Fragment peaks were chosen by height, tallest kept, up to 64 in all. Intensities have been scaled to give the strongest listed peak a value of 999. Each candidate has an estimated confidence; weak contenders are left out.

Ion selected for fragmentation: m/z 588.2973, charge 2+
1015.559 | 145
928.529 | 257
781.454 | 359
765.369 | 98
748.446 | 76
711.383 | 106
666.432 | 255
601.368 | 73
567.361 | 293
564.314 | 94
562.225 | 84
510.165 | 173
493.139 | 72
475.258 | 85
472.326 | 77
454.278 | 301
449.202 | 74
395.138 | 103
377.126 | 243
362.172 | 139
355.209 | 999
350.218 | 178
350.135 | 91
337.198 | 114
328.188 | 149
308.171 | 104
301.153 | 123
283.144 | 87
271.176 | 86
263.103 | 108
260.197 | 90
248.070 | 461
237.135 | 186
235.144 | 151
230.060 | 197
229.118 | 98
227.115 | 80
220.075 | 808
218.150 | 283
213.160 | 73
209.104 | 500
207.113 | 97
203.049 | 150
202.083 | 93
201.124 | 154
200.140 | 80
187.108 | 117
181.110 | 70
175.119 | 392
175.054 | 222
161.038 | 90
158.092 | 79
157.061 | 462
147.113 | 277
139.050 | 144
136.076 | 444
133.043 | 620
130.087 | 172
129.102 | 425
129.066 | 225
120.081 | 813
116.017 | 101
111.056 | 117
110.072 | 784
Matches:
1) C[Carbamidomethyl]SFDVLVHAK (confidence 99%)
Molecular formula: C52H82N14O15S
Calculated mass: 1174.5805 Da
Cleavages seen: 9 of 9
Order not fixed by the main ion series: none
Explained peaks:
ion	m/z
y1	147.113
y2	218.150
y3	355.209
y4	454.278
y5	567.361
y6	666.432
y7	781.454
y8	928.529
y9	1015.559
b2	248.070
b3	395.138
b4	510.165
y1-18	129.102
y1-17	130.087
y2-18	200.140
y2-17	201.124
y3-18	337.198
b2-18	230.060
b3-18	377.126
a1	133.043
a2	220.075
HA-28 internal	181.110
HA internal	209.104
VL internal	213.160
VH internal	237.135
FD internal	263.103
VHA internal	308.171
DVL internal	328.188
SFD internal	350.135
LVH internal	350.218
FDV internal	362.172
SFDV internal	449.202
FDVL internal	475.258
H immonium	110.072
F immonium	120.081

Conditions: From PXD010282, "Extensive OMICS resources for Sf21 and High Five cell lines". The study covers Spodoptera frugiperda and Trichoplusia ni. The peptides come from proteins digested with trypsin. The software merged each recognised isotope cluster into one peak at charge 1.